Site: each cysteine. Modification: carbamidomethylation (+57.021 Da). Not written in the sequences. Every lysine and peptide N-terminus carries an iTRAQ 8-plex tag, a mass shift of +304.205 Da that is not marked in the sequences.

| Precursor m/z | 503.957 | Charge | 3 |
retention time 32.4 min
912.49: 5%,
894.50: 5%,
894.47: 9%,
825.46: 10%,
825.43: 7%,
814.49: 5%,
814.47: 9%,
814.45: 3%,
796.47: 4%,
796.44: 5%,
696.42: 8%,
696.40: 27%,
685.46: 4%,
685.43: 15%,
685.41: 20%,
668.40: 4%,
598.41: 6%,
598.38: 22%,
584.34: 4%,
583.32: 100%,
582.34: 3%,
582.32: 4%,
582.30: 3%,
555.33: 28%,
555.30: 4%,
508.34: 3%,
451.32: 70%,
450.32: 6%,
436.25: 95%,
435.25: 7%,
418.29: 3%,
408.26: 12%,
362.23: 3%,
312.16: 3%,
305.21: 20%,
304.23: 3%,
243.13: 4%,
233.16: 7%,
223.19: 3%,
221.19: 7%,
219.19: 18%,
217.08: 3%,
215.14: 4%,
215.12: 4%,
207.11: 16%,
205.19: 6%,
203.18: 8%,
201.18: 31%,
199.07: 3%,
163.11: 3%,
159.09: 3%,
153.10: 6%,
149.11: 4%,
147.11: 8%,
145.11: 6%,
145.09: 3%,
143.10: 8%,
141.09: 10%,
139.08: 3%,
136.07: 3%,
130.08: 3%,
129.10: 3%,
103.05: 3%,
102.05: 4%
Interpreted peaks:
451.32: y1 +K
598.38: y2 +F
685.41: y3 +S
814.47: y4 +E
436.25: b1 +M
583.32: b2 +F
696.40: b3 +I
825.46: b4 +E
912.49: b5 +S
668.40: y3-NH3
796.44: y4-H2O
894.47: b5-H2O
408.26: a1
555.33: a2
217.08: int(ES)
243.13: int(IE)
102.05: Imm-E
Best hit: MFIESFK
Est. probability: 0.99
Chemical formula: C57[13C]14H112N14[15N]2O17S
Monoisotopic mass: 1508.8522 Da
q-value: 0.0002
Species: Arachis hypogaea
Precursor neutral mass: 1508.849 Da
Order taken from the database: none

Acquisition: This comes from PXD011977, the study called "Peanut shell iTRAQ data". organism=Arachis hypogaea. The sample: run type: fraction series; material: shell; extract: high-pH reversed-phase peptide fraction; itraq channels: mixed treatment conditions. Cleavage enzyme: trypsin. MS instrument: TripleTOF 5600.